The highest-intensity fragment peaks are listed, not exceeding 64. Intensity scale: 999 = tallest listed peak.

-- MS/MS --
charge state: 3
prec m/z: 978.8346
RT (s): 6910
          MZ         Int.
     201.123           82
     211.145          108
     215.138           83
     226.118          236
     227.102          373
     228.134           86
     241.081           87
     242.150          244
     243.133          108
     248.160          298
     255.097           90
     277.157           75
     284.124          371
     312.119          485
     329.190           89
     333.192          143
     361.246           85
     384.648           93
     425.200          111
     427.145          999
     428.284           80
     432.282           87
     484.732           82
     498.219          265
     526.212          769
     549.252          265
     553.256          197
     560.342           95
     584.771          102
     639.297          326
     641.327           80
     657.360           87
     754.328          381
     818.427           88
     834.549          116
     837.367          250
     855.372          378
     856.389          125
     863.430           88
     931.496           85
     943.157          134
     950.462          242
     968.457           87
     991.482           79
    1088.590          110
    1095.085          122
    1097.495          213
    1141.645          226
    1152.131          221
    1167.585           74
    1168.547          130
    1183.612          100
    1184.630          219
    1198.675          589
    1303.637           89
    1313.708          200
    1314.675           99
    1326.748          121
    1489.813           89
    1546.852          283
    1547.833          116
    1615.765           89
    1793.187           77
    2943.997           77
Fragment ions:
y2	248.160
y3	361.246
y4	432.282
y5	560.342
y7	818.427
y8	931.496
y20^2	1095.085
y10	1141.645
y11	1198.675
y12	1326.748
y13	1489.813
y14	1546.852
Top candidate: TMEGDVLDTLEALGYKGPLLEEQALTK
Confidence: 0.90
Modifications: none
Formula: C129H212N30O45S
Matched intensity: 18%
Peptide ends: one end was not made by the enzyme

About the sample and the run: The sample comes from Homo sapiens. Sample conditions: strain: RT-112; material: cultured cells; genotype: empty vector control; health: urothelial carcinoma; medium: DMEM GlutaMAX with 10% fetal calf serum. The protein sample was treated with trypsin for digestion. Spectra from Q Exactive, fragmentation method HCD.